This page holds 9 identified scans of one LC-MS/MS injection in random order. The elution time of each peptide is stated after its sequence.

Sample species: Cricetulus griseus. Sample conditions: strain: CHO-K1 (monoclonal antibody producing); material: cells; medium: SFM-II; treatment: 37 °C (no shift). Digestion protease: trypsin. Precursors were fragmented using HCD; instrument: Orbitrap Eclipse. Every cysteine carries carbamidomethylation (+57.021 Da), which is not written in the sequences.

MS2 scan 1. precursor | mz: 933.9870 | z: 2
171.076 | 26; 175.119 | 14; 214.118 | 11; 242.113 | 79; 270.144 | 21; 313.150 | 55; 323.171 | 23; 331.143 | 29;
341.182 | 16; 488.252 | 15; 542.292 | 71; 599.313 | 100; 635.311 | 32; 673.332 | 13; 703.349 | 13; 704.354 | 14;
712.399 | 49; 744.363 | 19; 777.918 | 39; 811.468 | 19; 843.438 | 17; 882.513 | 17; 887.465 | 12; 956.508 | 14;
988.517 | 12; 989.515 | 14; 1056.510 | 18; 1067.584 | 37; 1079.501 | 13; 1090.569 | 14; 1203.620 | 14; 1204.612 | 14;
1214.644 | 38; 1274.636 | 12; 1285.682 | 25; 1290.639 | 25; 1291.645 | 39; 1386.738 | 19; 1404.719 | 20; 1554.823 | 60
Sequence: [Acetyl]-AGAAPATAFGQAVIGPPGSGK
Match confidence: very high
Fragment matches: 542.292: y6; 599.313: y7; 712.399: y8; 811.468: y9; 1067.584: y12; 1214.644: y13; 1285.682: y14; 1386.738: y15; 1554.823: y17; 777.918: y17²⁺; 171.076: b2; 242.113: b3; 313.150: b4; 1056.510: b12; 635.311: b8-H2O; 1404.719: b16-H2O; 214.118: a3; 270.144: int. PAT; 341.182: int. APAT; 488.252: int. PATAF
Probably mixed in: AVCMLSNTTAIAEAWAR (2+), giving 175.119: y1; 331.143: b3; 703.349: y6; 988.517: y9; 1290.639: y12
Elution time: 105.5 minutes

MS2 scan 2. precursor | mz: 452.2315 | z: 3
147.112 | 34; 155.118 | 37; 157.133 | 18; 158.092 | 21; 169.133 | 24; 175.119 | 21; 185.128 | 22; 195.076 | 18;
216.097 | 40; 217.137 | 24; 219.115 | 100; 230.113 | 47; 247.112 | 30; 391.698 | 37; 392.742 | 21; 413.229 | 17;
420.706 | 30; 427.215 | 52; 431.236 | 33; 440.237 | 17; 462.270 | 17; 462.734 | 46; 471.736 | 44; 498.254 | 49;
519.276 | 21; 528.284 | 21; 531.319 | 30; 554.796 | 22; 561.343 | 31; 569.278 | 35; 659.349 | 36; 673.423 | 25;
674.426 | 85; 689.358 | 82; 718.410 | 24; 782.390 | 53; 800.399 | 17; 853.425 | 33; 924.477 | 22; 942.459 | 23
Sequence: M[Oxidation]VLAAAGGVEHQR
Match confidence: very high
Fragment matches: 175.119: y1; 440.237: y3; 569.278: y4; 782.390: y7; 391.698: y7²⁺; 853.425: y8; 427.215: y8²⁺; 924.477: y9; 462.734: y9²⁺; 498.254: y10²⁺; 554.796: y11²⁺; 247.112: b2; 431.236: b4; 158.092: y1-NH3; 413.229: b4-H2O; 219.115: a2; 157.133: int. LA-CO; 185.128: int. LA
Elution time: 41.6 minutes

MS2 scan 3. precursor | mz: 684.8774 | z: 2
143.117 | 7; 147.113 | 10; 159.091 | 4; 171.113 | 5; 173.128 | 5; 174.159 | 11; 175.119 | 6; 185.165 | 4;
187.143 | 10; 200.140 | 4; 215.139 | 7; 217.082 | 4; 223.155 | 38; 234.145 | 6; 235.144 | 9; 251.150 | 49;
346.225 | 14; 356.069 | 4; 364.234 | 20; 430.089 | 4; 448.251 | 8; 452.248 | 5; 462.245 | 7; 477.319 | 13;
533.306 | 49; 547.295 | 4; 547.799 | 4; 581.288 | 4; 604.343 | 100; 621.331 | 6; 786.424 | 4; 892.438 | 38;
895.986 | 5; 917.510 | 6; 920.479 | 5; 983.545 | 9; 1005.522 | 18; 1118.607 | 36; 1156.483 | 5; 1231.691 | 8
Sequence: HLILPVDEFASK
Match confidence: very high
Fragment matches: 147.113: y1; 234.145: y2; 452.248: y4; 581.288: y5; 892.438: y8; 1005.522: y9; 1118.607: y10; 1231.691: y11; 251.150: b2; 364.234: b3; 477.319: b4; 917.510: b8; 346.225: b3-H2O; 223.155: a2
Elution time: 81.7 minutes

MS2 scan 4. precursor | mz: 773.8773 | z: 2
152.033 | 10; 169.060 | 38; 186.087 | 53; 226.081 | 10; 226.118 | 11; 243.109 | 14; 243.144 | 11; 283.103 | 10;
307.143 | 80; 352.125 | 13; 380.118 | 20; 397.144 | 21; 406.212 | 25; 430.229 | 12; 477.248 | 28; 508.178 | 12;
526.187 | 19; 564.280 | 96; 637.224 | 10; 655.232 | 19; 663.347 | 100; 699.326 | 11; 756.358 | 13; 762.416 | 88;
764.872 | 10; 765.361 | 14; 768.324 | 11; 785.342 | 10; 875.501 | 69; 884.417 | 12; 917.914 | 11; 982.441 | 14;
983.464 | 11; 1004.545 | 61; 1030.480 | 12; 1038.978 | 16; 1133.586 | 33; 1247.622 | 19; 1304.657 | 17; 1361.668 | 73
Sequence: GQGGNEELVVSAVCK
Match confidence: very high
Fragment matches: 307.143: y2; 406.212: y3; 477.248: y4; 564.280: y5; 663.347: y6; 762.416: y7; 875.501: y8; 1004.545: y9; 1133.586: y10; 1247.622: y11; 1304.657: y12; 1361.668: y13; 186.087: b2; 243.109: b3; 785.342: b8; 884.417: b9; 169.060: b2-NH3; 226.081: b3-NH3; 283.103: b4-NH3; 397.144: b5-NH3; 526.187: b6-NH3; 655.232: b7-NH3; 768.324: b8-NH3; 764.872: precursor-H2O²⁺; 765.361: precursor-NH3²⁺
Elution time: 63.2 minutes

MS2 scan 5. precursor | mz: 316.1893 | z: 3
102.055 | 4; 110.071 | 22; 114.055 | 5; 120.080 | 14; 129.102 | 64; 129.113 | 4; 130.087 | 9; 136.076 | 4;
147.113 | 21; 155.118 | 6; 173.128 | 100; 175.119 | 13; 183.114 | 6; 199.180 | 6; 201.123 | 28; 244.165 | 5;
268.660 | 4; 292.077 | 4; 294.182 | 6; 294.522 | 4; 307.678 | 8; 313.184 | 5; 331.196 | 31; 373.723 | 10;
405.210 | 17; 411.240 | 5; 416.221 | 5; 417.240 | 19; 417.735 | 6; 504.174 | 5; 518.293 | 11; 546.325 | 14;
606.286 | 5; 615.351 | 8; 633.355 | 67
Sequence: LSLSSKPSK
Match confidence: very high
Fragment matches: 147.113: y1; 331.196: y3; 546.325: y5; 633.355: y6; 373.723: y7²⁺; 417.240: y8²⁺; 201.123: b2; 129.102: y1-H2O; 130.087: y1-NH3; 313.184: y3-H2O; 615.351: y6-H2O; 183.114: b2-H2O; 173.128: a2
Elution time: 23.2 minutes

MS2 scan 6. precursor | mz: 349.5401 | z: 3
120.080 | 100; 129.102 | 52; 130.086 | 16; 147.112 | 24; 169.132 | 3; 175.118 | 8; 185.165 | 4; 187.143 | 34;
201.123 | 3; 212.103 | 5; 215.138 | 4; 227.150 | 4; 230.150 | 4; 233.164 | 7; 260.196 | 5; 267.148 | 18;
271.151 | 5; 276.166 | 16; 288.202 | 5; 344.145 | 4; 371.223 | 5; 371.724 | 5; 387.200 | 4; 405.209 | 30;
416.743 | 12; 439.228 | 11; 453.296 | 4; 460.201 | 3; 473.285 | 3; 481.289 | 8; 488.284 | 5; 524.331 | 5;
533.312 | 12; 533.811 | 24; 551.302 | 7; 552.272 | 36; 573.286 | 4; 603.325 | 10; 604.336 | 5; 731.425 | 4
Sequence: TLTKDDIIK
Match confidence: very high
Fragment matches: 147.112: y1; 260.196: y2; 187.143: y3²⁺; 603.325: y5; 731.425: y6; 416.743: y7²⁺; 473.285: y8²⁺; 215.138: b2; 129.102: y1-H2O; 130.086: y1-NH3; 271.151: b5-H2O²⁺; 344.145: int. DDI; 460.201: int. TKDD
Elution time: 39.9 minutes

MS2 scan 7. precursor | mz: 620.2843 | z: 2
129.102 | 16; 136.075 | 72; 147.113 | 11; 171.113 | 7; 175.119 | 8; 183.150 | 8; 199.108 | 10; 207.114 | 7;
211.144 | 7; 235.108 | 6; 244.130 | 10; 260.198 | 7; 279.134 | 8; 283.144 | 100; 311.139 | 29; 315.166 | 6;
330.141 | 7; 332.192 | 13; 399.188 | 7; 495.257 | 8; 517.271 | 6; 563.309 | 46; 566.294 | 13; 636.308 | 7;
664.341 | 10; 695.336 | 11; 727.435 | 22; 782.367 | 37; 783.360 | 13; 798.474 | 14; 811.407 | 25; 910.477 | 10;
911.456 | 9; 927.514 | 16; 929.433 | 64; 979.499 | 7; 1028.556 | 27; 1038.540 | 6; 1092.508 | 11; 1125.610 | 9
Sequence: FYFSEAYNAK
Match confidence: very high
Fragment matches: 147.113: y1; 332.192: y3; 495.257: y4; 566.294: y5; 695.336: y6; 782.367: y7; 929.433: y8; 1092.508: y9; 311.139: b2; 129.102: y1-H2O; 315.166: y3-NH3; 283.144: a2; 207.114: int. FS-CO; 235.108: int. FS; 136.075: Imm-Y
Elution time: 71.3 minutes

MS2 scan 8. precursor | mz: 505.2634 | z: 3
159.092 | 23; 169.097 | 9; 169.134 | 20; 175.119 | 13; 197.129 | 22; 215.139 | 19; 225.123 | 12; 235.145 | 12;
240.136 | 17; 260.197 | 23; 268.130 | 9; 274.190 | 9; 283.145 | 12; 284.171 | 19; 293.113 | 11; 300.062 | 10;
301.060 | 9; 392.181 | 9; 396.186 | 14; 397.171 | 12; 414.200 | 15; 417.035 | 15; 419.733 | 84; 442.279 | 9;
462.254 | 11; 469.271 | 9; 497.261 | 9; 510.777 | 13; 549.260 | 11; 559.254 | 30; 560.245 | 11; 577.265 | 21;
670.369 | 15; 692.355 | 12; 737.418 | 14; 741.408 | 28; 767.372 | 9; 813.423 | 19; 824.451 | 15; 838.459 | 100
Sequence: QGVEYVPACLLHK
Match confidence: very high
Fragment matches: 284.171: y2; 670.369: y5; 741.408: y6; 838.459: y7; 419.733: y7²⁺; 469.271: y8²⁺; 414.200: b4; 577.265: b5; 268.130: b3-NH3; 396.186: b4-H2O; 397.171: b4-NH3; 559.254: b5-H2O; 169.097: int. PA; 169.134: int. VP-CO; 197.129: int. VP; 293.113: int. EY; 392.181: int. VEY; 692.355: int. PACLLH
Elution time: 71.7 minutes

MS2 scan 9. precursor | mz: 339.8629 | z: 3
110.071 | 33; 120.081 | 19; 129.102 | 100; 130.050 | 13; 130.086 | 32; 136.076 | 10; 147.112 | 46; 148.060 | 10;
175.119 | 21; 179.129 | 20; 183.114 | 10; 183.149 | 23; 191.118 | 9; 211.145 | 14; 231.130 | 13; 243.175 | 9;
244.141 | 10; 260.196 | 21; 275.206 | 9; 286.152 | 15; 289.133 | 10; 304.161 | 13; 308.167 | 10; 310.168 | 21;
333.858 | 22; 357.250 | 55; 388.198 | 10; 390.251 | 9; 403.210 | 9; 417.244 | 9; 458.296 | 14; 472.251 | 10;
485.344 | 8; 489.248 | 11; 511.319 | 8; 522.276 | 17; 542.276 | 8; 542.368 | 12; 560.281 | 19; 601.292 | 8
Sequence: CKVTATPLK
Match confidence: very high
Fragment matches: 147.112: y1; 260.196: y2; 357.250: y3; 179.129: y3²⁺; 458.296: y4; 289.133: b2; 388.198: b3; 489.248: b4; 560.281: b5; 129.102: y1-H2O; 130.086: y1-NH3; 511.319: y5-H2O; 542.276: b5-H2O; 333.858: precursor-H2O³⁺
Elution time: 24.4 minutes